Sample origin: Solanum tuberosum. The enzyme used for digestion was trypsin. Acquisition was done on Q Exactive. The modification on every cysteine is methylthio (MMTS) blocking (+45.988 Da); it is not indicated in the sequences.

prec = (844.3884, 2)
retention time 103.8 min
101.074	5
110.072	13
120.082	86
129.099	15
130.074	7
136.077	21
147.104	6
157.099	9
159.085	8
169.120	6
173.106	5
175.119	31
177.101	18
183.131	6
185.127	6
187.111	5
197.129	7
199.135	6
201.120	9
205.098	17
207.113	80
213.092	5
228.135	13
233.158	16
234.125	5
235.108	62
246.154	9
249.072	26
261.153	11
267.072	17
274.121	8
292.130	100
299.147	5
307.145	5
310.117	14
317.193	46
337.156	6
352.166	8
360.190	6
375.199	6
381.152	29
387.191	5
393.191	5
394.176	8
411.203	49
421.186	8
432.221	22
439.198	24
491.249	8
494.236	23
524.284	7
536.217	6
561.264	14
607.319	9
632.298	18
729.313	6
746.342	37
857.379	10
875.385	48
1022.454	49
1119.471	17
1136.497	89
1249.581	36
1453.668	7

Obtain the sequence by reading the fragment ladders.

Charge 2+ and m/z 844.3884 put the neutral mass of the precursor at 1686.762 Da.

y series (read from the C-terminus; start 19.018, water plus a proton):
y1 175.119: +156.101 = R
y2 246.154: +71.035 = A
y3 317.193: +71.039 = A
y4 432.221: +115.028 = D
y5 561.264: +129.043 = E
y6 632.298: +71.034 = A
y7 746.342: +114.044 = N
y8 875.385: +129.043 = E
y9 1022.454: +147.069 = F
y10 1136.497: +114.043 = N
y11 1249.581: +113.084 = L/I
y13 1453.668: +204.087 = maybe F + G; order not shown
The whole peptide (MH+) lies 234.10 above the last y ion, matching maybe A + Y, or F + S, or H + P; order not shown

b fragments, read from the N-terminus, starting with one proton (1.007):
b2 235.108: +234.101 = maybe A + Y, or F + S, or H + P; order not shown
b3 292.130: +57.022 = G
b4 439.198: +147.068 = F

That gives <234.101>GFLNFENAEDAAR; these steps do not settle the rest. I and L are not distinguished.

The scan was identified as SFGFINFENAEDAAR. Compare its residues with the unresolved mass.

SF weighs 234.100, for the gap of 234.101.
Whole peptide: calculated 1686.764 Da, measured 1686.762.

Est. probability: 99%
Fragment matches: y1 = 175.119; y2 = 246.154; y3 = 317.193; y4 = 432.221; y5 = 561.264; y6 = 632.298; y7 = 746.342; y8 = 875.385; y9 = 1022.454; y10 = 1136.497; y11 = 1249.581; y13 = 1453.668; b2 = 235.108; b3 = 292.130; b4 = 439.198; y7-NH3 = 729.313; y8-H2O = 857.379; y10-NH3 = 1119.471; b3-H2O = 274.121; b4-H2O = 421.186; a2 = 207.113; a4 = 411.203; int FG-CO = 177.101; int FG = 205.098; int IN = 228.135; int FGF = 352.166; imm. F = 120.082